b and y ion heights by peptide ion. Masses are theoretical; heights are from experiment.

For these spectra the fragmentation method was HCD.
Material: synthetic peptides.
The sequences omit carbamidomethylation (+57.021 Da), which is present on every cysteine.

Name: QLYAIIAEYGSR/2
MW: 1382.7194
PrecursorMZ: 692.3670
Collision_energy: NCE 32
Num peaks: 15
175.12 60 y1
242.15 270 b2
262.15 10 y2
319.17 70 y3
405.21 220 b3
476.25 110 b4
482.24 240 y4
589.33 30 b5
611.28 180 y5
682.32 689 y6
795.40 999 y7
908.48 480 y8
979.52 509 y9
1142.58 799 y10
1255.67 40 y11

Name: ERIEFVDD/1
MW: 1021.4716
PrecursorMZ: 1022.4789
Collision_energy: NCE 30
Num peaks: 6
286.15 110 b2
399.24 90 b3
528.28 220 b4
675.35 80 b5
889.44 999 b7
893.44 180 y7

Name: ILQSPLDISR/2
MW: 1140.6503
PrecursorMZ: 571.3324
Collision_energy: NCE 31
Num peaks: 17
175.12 130 y1
227.18 440 b2
262.15 160 y2
350.70 360 y6²⁺
355.23 210 b3
375.24 220 y3
394.22 40 y7²⁺
442.27 90 b4
458.25 100 y8²⁺
490.26 150 y4
514.79 30 y9²⁺
603.35 50 y5
700.40 939 y6
787.43 999 y7
915.49 609 y8
967.55 70 b9
1028.57 50 y9

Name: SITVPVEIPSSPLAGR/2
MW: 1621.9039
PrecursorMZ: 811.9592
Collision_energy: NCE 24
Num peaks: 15
201.12 70 b2
302.17 230 b3
303.18 20 y3
401.24 120 b4
513.31 20 y5
611.84 599 y12²⁺
661.38 90 y13²⁺
711.90 20 y14²⁺
726.40 10 b7
784.43 470 y8
839.49 20 b8
897.52 90 y9
1026.56 80 y10
1125.63 30 y11
1222.68 999 y12

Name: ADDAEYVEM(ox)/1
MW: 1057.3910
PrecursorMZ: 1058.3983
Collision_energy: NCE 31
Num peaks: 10
166.05 643 y1
187.07 233 b2
295.10 835 y2
302.10 862 b3
373.14 534 b4
394.16 370 y3
502.18 999 b5
557.23 383 y4
665.24 958 b6
764.31 178 b7

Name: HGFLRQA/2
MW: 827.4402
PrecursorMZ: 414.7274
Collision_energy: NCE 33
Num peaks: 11
195.09 220 b2
218.11 30 y2
306.17 50 b5²⁺
342.16 70 b3
370.20 30 b6²⁺
374.21 40 y3
455.24 30 b4
487.30 70 y4
611.34 20 b5
634.37 220 y5
691.39 999 y6

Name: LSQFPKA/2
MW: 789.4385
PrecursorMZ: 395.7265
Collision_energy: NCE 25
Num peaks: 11
201.12 260 b2
218.15 90 y2
295.67 50 y5²⁺
315.20 519 y3
329.18 40 b3
339.18 40 y6²⁺
462.27 270 y4
476.25 20 b4
573.30 190 b5
590.33 340 y5
677.36 999 y6

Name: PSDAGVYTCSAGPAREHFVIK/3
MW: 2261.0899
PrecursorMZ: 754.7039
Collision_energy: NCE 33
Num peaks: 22
147.11 833 y1
185.09 555 b2
260.20 500 y2
300.12 943 b3
359.27 278 y3
371.16 500 b4
428.18 278 b5
506.33 111 y4
527.25 111 b6
643.39 111 y5
736.38 389 y13²⁺
786.90 500 y14²⁺
868.43 999 y15²⁺
878.89 389 b17²⁺
917.97 222 y16²⁺
946.48 888 y17²⁺
982.00 555 y18²⁺
1001.96 166 b19²⁺
1039.51 721 y19²⁺
1083.03 833 y20²⁺
1153.65 111 y10
1471.75 111 y13

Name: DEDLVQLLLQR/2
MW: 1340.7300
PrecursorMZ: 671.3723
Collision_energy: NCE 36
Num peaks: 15
175.12 170 y1
245.08 410 b2
303.18 110 y2
360.10 999 b3
416.26 220 y3
473.19 140 b4
529.35 240 y4
572.26 20 b5
642.43 270 y5
700.31 10 b6
770.49 769 y6
813.40 20 b7
869.56 529 y7
982.64 110 y8
1097.67 140 y9

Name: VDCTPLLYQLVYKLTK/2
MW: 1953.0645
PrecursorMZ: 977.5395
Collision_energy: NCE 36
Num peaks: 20
147.11 240 y1
215.10 959 b2
248.16 529 y2
361.24 509 y3
375.13 809 b3
476.18 140 b4
489.34 629 y4
573.23 100 b5
634.88 40 y10²⁺
652.40 999 y5
686.32 50 b6
739.95 300 y12²⁺
751.47 569 y6
790.48 30 y13²⁺
864.56 480 y7
992.61 380 y8
1155.68 839 y9
1268.76 509 y10
1381.85 110 y11
1478.90 599 y12